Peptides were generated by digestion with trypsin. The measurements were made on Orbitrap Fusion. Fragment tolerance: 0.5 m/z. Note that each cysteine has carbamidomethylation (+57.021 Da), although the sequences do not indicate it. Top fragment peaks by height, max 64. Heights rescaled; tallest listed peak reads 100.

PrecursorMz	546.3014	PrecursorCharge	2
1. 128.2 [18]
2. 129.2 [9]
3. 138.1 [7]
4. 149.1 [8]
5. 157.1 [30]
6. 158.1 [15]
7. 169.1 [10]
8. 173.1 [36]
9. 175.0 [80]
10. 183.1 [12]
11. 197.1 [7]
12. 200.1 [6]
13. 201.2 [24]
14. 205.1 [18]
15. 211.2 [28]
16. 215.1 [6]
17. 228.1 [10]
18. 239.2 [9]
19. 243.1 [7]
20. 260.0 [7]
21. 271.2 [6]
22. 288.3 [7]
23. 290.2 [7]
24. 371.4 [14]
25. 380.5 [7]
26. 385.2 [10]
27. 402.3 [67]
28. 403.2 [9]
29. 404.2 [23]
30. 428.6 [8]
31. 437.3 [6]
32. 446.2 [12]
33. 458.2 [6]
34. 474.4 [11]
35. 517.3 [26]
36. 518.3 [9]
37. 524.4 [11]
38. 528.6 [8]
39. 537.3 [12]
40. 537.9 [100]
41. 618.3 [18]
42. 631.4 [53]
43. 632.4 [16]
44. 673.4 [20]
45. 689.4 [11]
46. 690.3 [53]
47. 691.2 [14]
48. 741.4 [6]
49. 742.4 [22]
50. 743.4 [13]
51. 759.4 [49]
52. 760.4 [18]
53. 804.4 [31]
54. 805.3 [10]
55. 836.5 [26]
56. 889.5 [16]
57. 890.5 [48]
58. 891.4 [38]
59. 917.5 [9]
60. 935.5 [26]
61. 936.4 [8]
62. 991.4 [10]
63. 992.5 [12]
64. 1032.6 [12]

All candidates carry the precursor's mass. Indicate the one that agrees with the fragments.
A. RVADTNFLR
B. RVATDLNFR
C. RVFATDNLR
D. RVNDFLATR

C. Per candidate, the matched b and y ions number 7 for A, 7 for B, 12 for C and 6 for D.

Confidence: 0.99
Ion assignments: y1-H2O (157.1) | y1 (175.0) | a2 (228.1) | b2-NH3 (239.2) | y2-NH3 (271.2) | y2 (288.3) | b3-H2O or y3-NH3 (385.2) | y3 (402.3) | b3 (403.2) | y4 (517.3) | y4 iso1 (518.3) | p-H2O++ (537.3) | y5 (618.3) | b6-NH3 (673.4) | y6 (689.4) | b6 (690.3) | b6 iso1 (691.2) | b7 (804.4) | b7 iso1 (805.3) | y7 (836.5) | a8 (889.5) | b8 (917.5) | y8 (935.5) | y8 iso1 (936.4)